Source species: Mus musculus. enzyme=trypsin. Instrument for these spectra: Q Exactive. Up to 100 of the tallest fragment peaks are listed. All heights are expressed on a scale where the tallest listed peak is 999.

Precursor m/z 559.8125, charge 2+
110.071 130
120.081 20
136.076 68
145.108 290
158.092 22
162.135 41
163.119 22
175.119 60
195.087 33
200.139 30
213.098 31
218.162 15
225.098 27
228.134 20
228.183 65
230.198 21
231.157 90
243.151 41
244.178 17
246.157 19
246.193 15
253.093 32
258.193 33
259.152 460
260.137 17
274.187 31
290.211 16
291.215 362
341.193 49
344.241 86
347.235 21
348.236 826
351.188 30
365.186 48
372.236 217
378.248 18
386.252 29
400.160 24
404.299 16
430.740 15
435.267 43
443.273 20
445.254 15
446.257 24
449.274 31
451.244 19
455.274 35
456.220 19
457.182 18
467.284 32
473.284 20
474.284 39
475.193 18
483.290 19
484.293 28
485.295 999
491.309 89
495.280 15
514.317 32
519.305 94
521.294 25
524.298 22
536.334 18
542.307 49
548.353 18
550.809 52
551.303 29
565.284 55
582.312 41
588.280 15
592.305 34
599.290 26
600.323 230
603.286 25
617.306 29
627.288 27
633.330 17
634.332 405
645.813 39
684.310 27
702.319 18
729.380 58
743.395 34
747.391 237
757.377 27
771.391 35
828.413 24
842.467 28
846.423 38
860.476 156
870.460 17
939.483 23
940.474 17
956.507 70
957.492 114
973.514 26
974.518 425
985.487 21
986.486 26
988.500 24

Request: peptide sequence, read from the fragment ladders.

A precursor at m/z 559.8125 with charge 2+ means a neutral mass of 1117.610 Da.

y-ion series, C-terminus onward, starting at 19.018 (water plus a proton):
y1 291.215: +272.197 = K(+144.10)
y2 348.236: +57.021 = G
y3 485.295: +137.059 = H
y4 600.323: +115.028 = a gap consistent with D
y5 747.391: +147.068 = F
y6 860.476: +113.085 = L/I
Mass difference, last y ion to MH+: 258.14 = N with the terminal +144.10

Here is the b series, read from the N-terminus and starting from a proton (1.007):
b1 259.152: +258.145 = N with the terminal +144.10
b2 372.236: +113.084 = L/I
b3 519.305: +147.069 = F
b4 634.332: +115.027 = a gap consistent with D
b5 771.391: +137.059 = H
b6 828.413: +57.022 = G
MH+ less water exceeds the last b ion by 272.19, corresponding to K(+144.10)

Partial sequence: [iTRAQ4plex]-NLF[115.027]HGK[iTRAQ4plex]. L = Leu or Ile.

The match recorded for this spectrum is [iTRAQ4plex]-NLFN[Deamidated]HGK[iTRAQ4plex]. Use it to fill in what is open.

115.027 = N[Deamidated] (calculated 115.027)
The whole peptide comes to 1117.612 Da, against 1117.610 measured.

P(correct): 99%
Annotation: y1 = 291.215 | y2 = 348.236 | y3 = 485.295 | y4 = 600.323 | y5 = 747.391 | y6 = 860.476 | y6^2 = 430.740 | b1 = 259.152 | b2 = 372.236 | b3 = 519.305 | b4 = 634.332 | b5 = 771.391 | b6 = 828.413 | y1-NH3 = 274.187 | y3-H2O = 467.284 | y4-H2O = 582.312 | b4-NH3 = 617.306 | a1 = 231.157 | a2 = 344.241 | a3 = 491.309 | a5 = 743.395 | parent-H2O^2 = 550.809 | parent-NH3^2 = 551.303 | internal HG = 195.087 | internal N[Deamidated]H-CO = 225.098 | internal N[Deamidated]H = 253.093 | internal FN[Deamidated]H = 400.160 | internal FN[Deamidated]HG = 457.182 | immonium H = 110.071 | immonium F = 120.081 | intact tag = 145.108